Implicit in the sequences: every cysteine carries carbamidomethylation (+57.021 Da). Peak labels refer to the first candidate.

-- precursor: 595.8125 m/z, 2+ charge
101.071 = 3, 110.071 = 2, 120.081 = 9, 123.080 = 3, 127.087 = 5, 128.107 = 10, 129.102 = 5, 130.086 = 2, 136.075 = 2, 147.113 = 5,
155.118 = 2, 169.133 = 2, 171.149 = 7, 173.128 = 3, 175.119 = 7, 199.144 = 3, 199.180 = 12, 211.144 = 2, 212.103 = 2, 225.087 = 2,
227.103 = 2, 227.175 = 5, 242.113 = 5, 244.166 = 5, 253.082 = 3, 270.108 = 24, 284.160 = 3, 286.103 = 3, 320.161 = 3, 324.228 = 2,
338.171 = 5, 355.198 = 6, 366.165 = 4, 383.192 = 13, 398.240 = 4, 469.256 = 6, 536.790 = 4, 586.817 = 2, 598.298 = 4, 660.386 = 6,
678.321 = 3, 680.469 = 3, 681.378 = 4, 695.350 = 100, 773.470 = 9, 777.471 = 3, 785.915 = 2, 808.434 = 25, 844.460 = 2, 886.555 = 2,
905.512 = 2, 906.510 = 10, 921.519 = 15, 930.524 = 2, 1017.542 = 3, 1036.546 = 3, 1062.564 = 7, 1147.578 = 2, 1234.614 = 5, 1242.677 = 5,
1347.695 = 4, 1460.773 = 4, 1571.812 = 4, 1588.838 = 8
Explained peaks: {"y1": 175.119, "y3": 469.256, "y4": 598.298, "y5": 695.350, "y6": 808.434, "y7": 921.519, "y8": 1036.546, "b2": 270.108, "b3": 383.192, "y5-NH3": 678.321, "b2-NH3": 253.082, "b3-NH3": 366.165, "a1": 127.087, "a2": 242.113, "a3": 355.198, "internal IL-CO": 199.180, "internal LP": 211.144, "internal PE": 227.103, "internal IL": 227.175, "internal ILP": 324.228, "imm. Q": 101.071, "imm. F": 120.081}
Top candidate: (+26.02)-QDILPEFFR
Confidence: very likely
Also possible: none
Modifications: an acetaldehyde adduct on the N-terminus; Theoretical neutral mass: 1189.6132 Da; Precursor error: -2.3 ppm; Intensity explained: 61%; Cleavages seen: 7 of 8; Precursor neutral mass: 1189.610 Da

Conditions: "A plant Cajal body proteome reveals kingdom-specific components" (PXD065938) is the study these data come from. Biological source: Nicotiana benthamiana. The study isolates plant Cajal bodies from Nicotiana benthamiana leaves by fluorescence-activated nuclei and particle sorting of coilin-GFP-labelled particles and profiles them by label-free proteomics against nuclear input and negative-control samples. TurboID proximity labelling with Cajal body proteins as baits, against free TurboID, complements the isolated proteome. The deposited runs are search-engine peak list partitions, each pooling spectra from all samples of one experiment. Sample conditions: material: leaf nuclear fractions and isolated Cajal bodies; extract: fluorescence-activated sorted nuclei and particles, crosslink reversed; method: label-free, Orbitrap Exploris 480, top20 HCD; pooled peak list. Cleavage enzyme: trypsin. Fragment peaks have been charge-reduced to 1+ wherever their charge could be determined.